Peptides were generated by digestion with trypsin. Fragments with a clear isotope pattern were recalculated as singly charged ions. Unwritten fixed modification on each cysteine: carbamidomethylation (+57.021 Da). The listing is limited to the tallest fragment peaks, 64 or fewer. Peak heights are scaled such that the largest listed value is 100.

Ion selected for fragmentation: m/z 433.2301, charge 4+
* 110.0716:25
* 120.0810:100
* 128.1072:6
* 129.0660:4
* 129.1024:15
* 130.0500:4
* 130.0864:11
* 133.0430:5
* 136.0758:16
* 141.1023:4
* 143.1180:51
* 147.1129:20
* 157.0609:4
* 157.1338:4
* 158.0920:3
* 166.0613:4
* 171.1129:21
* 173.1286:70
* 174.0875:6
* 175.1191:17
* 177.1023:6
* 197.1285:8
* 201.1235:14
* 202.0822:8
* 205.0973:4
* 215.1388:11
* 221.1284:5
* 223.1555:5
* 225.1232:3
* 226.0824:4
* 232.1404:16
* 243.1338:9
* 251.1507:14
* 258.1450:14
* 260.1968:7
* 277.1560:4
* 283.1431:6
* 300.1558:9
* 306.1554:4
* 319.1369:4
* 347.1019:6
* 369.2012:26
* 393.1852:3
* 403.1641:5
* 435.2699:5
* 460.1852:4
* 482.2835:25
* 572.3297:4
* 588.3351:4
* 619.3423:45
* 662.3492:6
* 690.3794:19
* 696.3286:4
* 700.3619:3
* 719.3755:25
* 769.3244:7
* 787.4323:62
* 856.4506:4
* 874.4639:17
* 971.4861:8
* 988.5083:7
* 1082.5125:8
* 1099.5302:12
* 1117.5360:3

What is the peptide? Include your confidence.
SIGLELENSPAHLHGR
Probability: 0.99
Close rivals: none in contention

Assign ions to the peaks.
{"175.12": "y1", "232.14": "y2", "369.20": "y3", "482.28": "y4", "619.34": "y5", "690.38": "y6", "787.43": "y7", "874.46": "y8", "988.51": "y9", "201.12": "b2", "258.15": "b3", "158.09": "y1-NH3", "971.49": "y9-NH3", "1099.53": "y10-H2O", "173.13": "a2", "143.12": "internal IG-CO", "171.11": "internal IG", "174.09": "internal NS-CO", "202.08": "internal NS", "215.14": "internal LE-CO", "223.16": "internal HL-CO", "225.12": "internal LE-H2O", "243.13": "internal LE", "251.15": "internal HL", "300.16": "internal GLE", "306.16": "internal PAH", "393.19": "internal SPAH", "110.07": "immonium H"}

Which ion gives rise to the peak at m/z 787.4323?
That peak, m/z 787.4323, is y7: the last 7 residues (PAHLHGR), charge 1+.

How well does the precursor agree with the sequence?
Calculated m/z: 433.2300; error: +0.3 ppm.

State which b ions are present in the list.
b2 and b3.

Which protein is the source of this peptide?
SFRICE_000216 (SFRICE_000216, A0A2H1V346, Spodoptera frugiperda), residues 107 to 122; number of other genes with the same peptide: 1.